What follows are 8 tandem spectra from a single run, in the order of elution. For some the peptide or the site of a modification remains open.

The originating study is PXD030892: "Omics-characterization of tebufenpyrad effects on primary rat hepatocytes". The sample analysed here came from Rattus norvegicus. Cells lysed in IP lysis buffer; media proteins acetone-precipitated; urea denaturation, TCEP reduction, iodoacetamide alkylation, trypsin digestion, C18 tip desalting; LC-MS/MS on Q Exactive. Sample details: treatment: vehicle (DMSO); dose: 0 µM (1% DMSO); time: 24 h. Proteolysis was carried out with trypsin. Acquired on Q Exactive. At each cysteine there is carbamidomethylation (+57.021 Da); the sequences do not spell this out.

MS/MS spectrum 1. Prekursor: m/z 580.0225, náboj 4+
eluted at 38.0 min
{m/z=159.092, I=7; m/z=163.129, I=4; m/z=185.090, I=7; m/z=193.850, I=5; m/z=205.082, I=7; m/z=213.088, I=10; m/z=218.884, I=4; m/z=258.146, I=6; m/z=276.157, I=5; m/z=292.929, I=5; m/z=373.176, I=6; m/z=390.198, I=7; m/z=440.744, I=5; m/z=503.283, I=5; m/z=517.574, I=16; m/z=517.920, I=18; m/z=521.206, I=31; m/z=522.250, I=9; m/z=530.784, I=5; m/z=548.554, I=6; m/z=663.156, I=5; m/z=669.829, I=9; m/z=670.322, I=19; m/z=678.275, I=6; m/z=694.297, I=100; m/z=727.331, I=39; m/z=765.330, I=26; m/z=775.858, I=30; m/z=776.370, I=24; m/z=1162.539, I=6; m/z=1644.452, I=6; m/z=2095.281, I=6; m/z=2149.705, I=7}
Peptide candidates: {"RYAMGDAPDYDRSQWLNEK isolated at M+2": "99%"}
Intensity explained: 64%
Order taken from the database: R1-M4, G5-D6, Y10-D11, R12-W15, E18-K19
Assigned peaks: 276.16 y2, 390.20 y3, 503.28 y4, 530.78 y8^2, 669.83 y10^2, 727.33 y11^2, 775.86 y12^2, 517.57 y12^3, 522.25 b4, 694.30 b6, 765.33 b7, 258.15 y2-18, 373.18 y3-17, 185.09 internal PD-28, 213.09 internal PD, 159.09 imm W

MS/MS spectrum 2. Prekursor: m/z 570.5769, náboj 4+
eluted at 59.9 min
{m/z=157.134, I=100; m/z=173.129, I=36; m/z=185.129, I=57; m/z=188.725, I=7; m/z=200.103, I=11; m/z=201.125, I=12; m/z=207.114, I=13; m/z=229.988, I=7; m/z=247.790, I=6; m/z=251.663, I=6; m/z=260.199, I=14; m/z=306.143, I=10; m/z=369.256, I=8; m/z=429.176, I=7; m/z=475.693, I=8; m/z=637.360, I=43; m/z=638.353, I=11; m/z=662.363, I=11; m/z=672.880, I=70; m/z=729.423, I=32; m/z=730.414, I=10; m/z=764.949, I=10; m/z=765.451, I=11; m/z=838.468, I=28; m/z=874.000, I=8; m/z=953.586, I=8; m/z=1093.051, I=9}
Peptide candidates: {"ALLAYAFALAGNQDTKKEILK isolated at M+1": "99%"}
Intensity explained: 72%
Order taken from the database: A1-L2, L3-A4, G11-K17, E18-I19, L20-K21
Assigned peaks: 260.20 y2, 251.66 y4^2, 637.36 y11^2, 672.88 y12^2, 729.42 y13^2, 764.95 y14^2, 838.47 y15^2, 874.00 y16^2, 185.13 b2, 369.26 b4, 157.13 a2, 306.14 internal AYA, 765.45 y14^2 isotope

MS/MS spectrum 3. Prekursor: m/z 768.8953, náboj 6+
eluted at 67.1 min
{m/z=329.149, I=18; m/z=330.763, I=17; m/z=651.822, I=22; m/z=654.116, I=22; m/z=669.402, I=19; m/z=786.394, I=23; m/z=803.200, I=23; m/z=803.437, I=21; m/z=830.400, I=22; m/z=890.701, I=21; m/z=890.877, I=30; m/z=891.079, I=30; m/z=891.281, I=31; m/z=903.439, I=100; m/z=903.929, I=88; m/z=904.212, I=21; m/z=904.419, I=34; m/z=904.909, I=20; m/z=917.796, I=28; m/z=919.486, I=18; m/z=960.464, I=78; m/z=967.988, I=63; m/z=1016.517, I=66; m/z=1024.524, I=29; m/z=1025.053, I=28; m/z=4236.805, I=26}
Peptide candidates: {"SIVDYKPNLDLLEQQHQLIQEALIFDN(deam)KHTNYTMEHLR": "30%", "SIVDYKPNLDLLEQQHQLIQEALIFDNKHTN(deam)YTMEHLR": "20%", "SIVDYKPNLDLLEQQHQLIQEALIFDNKHTNYTMEHLR isolated at M+1": "10%"}
Assigned peaks, taking the likeliest candidate: 786.39 y6, 903.93 y14^2, 960.46 y15^2, 803.44 b7

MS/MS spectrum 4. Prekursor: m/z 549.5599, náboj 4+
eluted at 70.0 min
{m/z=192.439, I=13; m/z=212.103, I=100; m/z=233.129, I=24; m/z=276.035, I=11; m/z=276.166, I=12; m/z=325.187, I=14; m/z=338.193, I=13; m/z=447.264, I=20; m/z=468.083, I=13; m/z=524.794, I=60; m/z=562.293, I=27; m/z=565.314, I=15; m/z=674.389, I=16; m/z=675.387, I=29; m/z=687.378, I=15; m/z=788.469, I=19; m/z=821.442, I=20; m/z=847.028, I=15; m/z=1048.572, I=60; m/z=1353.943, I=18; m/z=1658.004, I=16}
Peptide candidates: {"FKLGLDFPNLPYLIDGSRK isolated at M+2": "85%"}
Intensity explained: 74%
Order taken from the database: F1-K2, L3-D6, P8-L10, P11-Y12, G16-K19
Assigned peaks: 447.26 y4, 562.29 y5, 675.39 y6, 338.19 y6^2, 788.47 y7, 1048.57 y9, 524.79 y9^2, 276.17 b2, 674.39 b6, 821.44 b7, 212.10 internal PN, 325.19 internal PNL

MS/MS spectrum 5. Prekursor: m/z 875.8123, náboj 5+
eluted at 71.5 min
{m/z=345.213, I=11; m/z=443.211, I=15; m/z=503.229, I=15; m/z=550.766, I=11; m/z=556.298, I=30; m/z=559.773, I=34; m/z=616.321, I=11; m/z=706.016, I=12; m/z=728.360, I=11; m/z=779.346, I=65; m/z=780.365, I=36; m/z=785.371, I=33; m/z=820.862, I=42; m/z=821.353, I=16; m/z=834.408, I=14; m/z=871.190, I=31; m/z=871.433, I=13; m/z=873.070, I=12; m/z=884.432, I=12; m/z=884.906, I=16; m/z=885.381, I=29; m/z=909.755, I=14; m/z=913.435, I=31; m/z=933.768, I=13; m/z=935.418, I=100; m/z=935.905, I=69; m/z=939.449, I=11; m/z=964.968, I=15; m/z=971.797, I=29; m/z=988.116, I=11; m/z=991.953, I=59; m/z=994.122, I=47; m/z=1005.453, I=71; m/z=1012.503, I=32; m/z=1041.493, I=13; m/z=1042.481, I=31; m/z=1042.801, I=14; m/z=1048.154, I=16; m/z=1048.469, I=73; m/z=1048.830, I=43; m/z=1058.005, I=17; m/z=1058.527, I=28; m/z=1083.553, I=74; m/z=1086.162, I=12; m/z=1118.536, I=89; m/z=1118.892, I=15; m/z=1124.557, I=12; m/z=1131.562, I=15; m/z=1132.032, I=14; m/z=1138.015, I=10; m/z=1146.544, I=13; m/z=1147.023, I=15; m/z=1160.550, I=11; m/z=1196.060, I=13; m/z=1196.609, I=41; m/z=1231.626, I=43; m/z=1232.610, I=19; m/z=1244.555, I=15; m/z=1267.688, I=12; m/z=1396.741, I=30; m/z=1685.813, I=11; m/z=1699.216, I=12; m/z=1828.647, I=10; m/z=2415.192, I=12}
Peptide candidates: {"HPYFYAPELLYYAEKYNEVLTQCCTESDKAACLTPK isolated at M+2": "90%"}
Intensity explained: 39%
From protein: Albumin (Alb, P02770)
Residues: 170-205
Order taken from the database: H1-A6, P7-E8, A13-K15, Y16-E18, C23-L33, T34-K36
Assigned peaks: 345.21 y3, 820.86 y14^2, 884.91 y15^2, 935.42 y16^2, 991.95 y17^2, 1041.49 y18^2, 1244.56 y21^2, 939.45 y24^3, 1048.15 y26^3, 779.35 b6, 1005.45 b8, 503.23 b8^2, 1118.54 b9, 559.77 b9^2, 1231.63 b10, 616.32 b10^2, 1146.54 b18^2, 1196.06 b19^2, 550.77 b9-18^2, 1138.02 b18-17^2

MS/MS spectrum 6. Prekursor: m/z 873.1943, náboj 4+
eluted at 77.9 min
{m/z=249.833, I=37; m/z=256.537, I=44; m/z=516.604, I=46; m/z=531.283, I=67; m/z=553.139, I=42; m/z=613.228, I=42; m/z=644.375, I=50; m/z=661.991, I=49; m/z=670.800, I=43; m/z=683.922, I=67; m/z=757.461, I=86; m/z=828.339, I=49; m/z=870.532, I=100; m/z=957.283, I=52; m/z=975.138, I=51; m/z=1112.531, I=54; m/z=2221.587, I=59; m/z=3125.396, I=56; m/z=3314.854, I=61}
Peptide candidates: {"DVLFLKDCVGSEVENACANPAAGTVILLENLR isolated at M+2": "40%", "DVLFLKDCVGSEVENACAN(deam)PAAGTVILLENLR isolated at M+1": "10%", "DVLFLKDCVGSEVEN(deam)ACANPAAGTVILLENLR isolated at M+1": "10%"}
Assigned peaks, taking the likeliest candidate: 531.28 y4, 644.38 y5, 757.46 y6, 870.53 y7

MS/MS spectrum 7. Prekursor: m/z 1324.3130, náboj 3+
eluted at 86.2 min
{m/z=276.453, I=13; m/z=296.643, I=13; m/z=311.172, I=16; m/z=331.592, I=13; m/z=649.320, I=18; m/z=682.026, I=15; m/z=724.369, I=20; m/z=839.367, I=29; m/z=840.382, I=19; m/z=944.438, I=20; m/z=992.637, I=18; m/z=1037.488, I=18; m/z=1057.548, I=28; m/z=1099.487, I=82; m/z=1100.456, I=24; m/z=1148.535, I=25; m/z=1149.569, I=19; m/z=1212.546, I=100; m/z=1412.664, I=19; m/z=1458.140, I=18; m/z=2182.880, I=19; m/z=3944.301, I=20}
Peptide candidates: {"WVQTLSDQVQEELQSSQVTQELTVLMEDTM(ox)TEVK isolated at M+2": "50%", "WVQTLSDQVQEELQSSQVTQELTVLM(ox)EDTMTEVK isolated at M+2": "10%"}
Assigned peaks, taking the likeliest candidate: 724.37 y6, 839.37 y7, 1212.55 y10, 1412.66 y12, 1057.55 b9

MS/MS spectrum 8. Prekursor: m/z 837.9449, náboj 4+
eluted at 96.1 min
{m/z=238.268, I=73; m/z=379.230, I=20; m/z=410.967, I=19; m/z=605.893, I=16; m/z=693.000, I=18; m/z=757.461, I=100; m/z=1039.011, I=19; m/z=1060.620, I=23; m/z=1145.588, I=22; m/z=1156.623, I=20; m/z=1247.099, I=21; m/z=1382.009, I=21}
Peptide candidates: {"HTDDPDRNKDQLLELIGDVIFGVPSVIVSR isolated at M+1": "45%", "HTDDPDRN(deam)KDQLLELIGDVIFGVPSVIVSR": "10%"}
Assigned peaks, taking the likeliest candidate: 757.46 y7, 379.23 y7^2, 1060.62 y10